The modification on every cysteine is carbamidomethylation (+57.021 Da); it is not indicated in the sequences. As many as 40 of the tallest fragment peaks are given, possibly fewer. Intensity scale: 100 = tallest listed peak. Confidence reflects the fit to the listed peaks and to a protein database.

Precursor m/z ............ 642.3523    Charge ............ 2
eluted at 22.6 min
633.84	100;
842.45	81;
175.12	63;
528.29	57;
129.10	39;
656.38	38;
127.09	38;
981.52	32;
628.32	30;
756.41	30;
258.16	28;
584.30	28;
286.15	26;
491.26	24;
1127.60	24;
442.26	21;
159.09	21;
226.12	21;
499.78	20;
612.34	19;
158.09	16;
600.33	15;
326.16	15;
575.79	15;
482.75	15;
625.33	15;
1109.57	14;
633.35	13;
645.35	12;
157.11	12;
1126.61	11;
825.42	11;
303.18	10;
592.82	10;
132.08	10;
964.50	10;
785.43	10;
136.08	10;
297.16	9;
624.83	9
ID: VWRGEKPQAGR
Match confidence: very high
Mods: none
Monoisotopic mass: 1282.6895 Da
Precursor error: +0.5 ppm
Explained intensity: 78%
Bond coverage: 8 of 10
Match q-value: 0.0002
Source protein: Histidine--tRNA ligase (hisS, P60920)
Position in protein: 110-120
Neutral mass: 1282.690 Da
Order not shown by the fragments: P7-Q8, A9-G10
Peak labels:
633.84	100 (parent-NH3++);
842.45	81 (y8);
175.12	63 (y1);
528.29	57 (y5);
129.10	39 (?);
656.38	38 (y6);
127.09	38 (?);
981.52	32 (b8);
628.32	30 (b5);
756.41	30 (b6);
258.16	28 (a2);
584.30	28 (y10-NH3++);
286.15	26 (b2);
491.26	24 (b8++);
1127.60	24 (?);
442.26	21 (b3);
159.09	21 (Imm-W);
226.12	21 (int PQ);
499.78	20 (y9++);
612.34	19 (?);
158.09	16 (y1-NH3);
600.33	15 (a5);
326.16	15 (?);
575.79	15 (?);
482.75	15 (b8-NH3++);
625.33	15 (?);
1109.57	14 (b10);
633.35	13 (parent-H2O++);
645.35	12 (?);
157.11	12 (y1-H2O);
1126.61	11 (?);
825.42	11 (y8-NH3);
303.18	10 (y3);
592.82	10 (y10++);
132.08	10 (?);
964.50	10 (b8-NH3);
785.43	10 (y7);
136.08	10 (?);
297.16	9 (int PQA);
624.83	9 (?)

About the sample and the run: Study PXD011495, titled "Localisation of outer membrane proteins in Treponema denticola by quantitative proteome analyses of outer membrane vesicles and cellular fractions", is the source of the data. The sample under study is from Treponema denticola ATCC 35405. The sample: strain: ATCC 35405. Digest: trypsin. Acquisition instrument: Q Exactive.